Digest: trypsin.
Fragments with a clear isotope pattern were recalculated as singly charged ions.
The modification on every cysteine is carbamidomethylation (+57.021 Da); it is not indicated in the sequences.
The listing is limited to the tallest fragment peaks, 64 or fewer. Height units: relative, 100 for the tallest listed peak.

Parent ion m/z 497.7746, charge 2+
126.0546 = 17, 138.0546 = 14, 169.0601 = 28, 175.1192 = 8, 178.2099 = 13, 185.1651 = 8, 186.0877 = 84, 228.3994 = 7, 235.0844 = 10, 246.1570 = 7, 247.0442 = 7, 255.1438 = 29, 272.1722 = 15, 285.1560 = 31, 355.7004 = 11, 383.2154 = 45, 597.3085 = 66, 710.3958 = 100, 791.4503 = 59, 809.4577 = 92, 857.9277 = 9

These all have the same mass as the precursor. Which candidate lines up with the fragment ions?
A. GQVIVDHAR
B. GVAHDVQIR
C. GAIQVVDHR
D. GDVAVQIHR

The answer is GQVIVDHAR, option A.

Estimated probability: 99%
Peak labels:
| m/z | ion |
|---|---|
| 169.0601 | b2-NH3 |
| 175.1192 | y1 |
| 186.0877 | b2 |
| 246.1570 | y2 |
| 285.1560 | b3 |
| 355.7004 | y6++ |
| 383.2154 | y3 |
| 597.3085 | y5 |
| 710.3958 | y6 |
| 791.4503 | y7-H2O |
| 809.4577 | y7 |